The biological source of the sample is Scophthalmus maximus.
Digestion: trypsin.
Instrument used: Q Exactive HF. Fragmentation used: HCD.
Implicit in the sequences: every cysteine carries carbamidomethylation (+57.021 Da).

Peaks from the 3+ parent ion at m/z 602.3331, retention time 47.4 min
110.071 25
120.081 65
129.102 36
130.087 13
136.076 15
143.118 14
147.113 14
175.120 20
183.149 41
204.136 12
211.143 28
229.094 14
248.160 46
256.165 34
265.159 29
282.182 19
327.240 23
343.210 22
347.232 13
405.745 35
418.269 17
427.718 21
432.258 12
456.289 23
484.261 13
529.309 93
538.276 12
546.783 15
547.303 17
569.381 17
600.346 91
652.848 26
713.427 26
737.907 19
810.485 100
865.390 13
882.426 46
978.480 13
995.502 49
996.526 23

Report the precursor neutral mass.
M = (m/z − 1.00728) × 3 = 1803.977 Da.

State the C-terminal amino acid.
Arginine, R.

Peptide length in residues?
17 residues long.

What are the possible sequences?
NNAQLHGFIPIAPVGTR
ID confidence: 99%

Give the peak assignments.
| m/z | ion |
|---|---|
| 110.071 | H immonium |
| 120.081 | F immonium |
| 175.120 | y1 |
| 183.149 | internal-IP-CO |
| 211.143 | internal-IP |
| 229.094 | b2 |
| 265.159 | y5++ |
| 282.182 | internal-PIA |
| 405.745 | y8++ |
| 432.258 | y4 |
| 529.309 | y5 |
| 538.276 | b10-NH3++ |
| 546.783 | b10++ |
| 600.346 | y6 |
| 713.427 | y7 |
| 810.485 | y8 |
| 865.390 | b8-NH3 |
| 882.426 | b8 |
| 978.480 | b9-NH3 |
| 995.502 | b9 |

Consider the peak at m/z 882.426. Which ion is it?
The ion b8 accounts for m/z 882.426: the first 8 residues (NNAQLHGF), charge 1+.

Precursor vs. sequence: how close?
The calculated m/z is 602.3321, so the error is +1.7 ppm.

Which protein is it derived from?
N-acyl-L-amino-acid amidohydrolase (F2P81_012638, A0A6A4SSN1), residues 695 to 711 (not unique: other genes encoding it, 1).

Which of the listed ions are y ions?
y1, y4, y5, y6, y7 and y8.